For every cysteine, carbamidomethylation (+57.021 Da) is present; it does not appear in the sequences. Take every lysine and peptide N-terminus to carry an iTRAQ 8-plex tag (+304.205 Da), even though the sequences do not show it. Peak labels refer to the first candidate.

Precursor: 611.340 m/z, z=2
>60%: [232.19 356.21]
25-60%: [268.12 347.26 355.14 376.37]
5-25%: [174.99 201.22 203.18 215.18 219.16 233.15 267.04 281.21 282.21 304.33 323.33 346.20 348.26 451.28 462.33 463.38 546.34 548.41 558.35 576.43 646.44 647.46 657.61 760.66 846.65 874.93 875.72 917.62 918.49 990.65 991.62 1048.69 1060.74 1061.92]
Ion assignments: 232.19: y2+ +GR, 347.26: y3+ +N(deam), 462.33: y4+ +D, 646.44: y6+ +AI, 846.65: y8+ +SI, 376.37: b1+ +A, 463.38: b2+ +S, 576.43: b3+ +I, 760.66: b5+ +AI, 875.72: b6+ +D, 990.65: b7+ +N(deam), 215.18: y2-NH3+, 548.41: a3+, 991.62: b7+ isotope
Candidate: ASIAIDN(deam)GR
Conf.: 99%
Theoretical neutral mass: 1220.6668 Da
Matched intensity: 44%
Bond coverage: 6 of 8
From protein: Zinc finger CCHC-type and RNA-binding motif-containing protein 1 (Zcrb1, Q499V6)
Residues: 83-91

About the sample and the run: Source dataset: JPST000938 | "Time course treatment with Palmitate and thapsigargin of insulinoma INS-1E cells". Sample from Rattus rattus. Experimental condition: material: INS-1E insulinoma cells; strain: INS-1E. The enzyme used for digestion was trypsin. Measured on LTQ Orbitrap Velos (CID). Fragment m/z values are accurate only to about 0.5.